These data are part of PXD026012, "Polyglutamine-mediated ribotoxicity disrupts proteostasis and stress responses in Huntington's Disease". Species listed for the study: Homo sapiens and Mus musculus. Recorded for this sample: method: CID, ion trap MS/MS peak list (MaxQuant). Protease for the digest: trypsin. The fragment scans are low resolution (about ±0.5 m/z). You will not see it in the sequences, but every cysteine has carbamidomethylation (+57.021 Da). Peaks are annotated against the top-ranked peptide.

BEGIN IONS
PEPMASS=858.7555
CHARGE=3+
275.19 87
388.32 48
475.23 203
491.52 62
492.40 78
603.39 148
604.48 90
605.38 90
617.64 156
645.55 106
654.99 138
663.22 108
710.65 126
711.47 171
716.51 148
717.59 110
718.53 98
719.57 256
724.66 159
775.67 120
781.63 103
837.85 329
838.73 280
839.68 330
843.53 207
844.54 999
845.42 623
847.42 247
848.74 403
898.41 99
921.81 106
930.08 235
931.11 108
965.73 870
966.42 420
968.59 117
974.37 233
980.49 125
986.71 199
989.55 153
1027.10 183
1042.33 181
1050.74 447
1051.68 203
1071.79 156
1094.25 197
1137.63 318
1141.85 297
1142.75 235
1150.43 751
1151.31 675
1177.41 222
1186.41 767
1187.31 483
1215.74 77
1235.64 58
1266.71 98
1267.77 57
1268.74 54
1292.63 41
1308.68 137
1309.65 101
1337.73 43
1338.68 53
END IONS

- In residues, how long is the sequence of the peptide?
  22 residues long.

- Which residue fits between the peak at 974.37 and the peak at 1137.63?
  Taking the difference yields 163.26, in agreement with tyrosine (Y), residue mass 163.06.

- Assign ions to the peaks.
  y3 at 275.19, y5 at 475.23, y6 at 603.39, y7 at 716.51, y9 at 974.37, y10 at 1137.63, y16++ at 965.73, b12++ at 719.57, b15++ at 930.08, b16++ at 986.71, b17++ at 1050.74, b19++ at 1150.43, b20++ at 1186.41, b11-NH3 at 1292.63

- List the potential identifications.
  SRAEAESWYQTKYEELQVTAGK, probability 99%

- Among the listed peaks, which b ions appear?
  b12, b15, b16, b17, b19 and b20.